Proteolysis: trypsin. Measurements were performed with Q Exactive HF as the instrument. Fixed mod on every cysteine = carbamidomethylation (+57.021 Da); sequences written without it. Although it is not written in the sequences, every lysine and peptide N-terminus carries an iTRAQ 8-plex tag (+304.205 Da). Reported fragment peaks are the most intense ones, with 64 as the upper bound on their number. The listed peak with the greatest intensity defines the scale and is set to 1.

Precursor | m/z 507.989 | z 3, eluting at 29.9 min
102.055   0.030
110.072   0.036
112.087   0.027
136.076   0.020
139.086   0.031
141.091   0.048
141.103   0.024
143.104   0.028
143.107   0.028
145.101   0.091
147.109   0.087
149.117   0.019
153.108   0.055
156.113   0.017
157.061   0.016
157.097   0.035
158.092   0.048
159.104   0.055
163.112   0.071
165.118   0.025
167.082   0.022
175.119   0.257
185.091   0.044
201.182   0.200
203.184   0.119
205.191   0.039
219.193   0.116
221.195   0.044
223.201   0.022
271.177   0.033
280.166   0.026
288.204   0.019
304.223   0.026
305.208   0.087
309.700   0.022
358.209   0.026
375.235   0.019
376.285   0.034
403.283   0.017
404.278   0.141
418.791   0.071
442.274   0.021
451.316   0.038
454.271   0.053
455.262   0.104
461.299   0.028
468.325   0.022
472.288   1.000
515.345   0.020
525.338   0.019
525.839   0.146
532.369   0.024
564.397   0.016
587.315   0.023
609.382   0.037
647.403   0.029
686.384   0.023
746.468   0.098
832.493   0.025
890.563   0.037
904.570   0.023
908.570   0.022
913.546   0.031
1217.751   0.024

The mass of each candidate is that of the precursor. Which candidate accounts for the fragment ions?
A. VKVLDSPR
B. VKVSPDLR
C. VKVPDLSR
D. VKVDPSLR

Answer: D

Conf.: almost certain, 99%
Assignments: 112.087 [imm R-NH3] | 157.097 [internal PS-CO] | 158.092 [y1-NH3] | 167.082 [internal PS-H2O] | 175.119 [y1] | 185.091 [internal PS] | 271.177 [y2-NH3] | 288.204 [y2] | 358.209 [y3-NH3] | 375.235 [y3] | 376.285 [a1] | 404.278 [b1] | 418.791 [b2++] | 455.262 [y4-NH3] | 468.325 [b3++] | 472.288 [y4] | 525.839 [b4++] | 587.315 [y5] | 647.403 [internal KVD] | 686.384 [y6]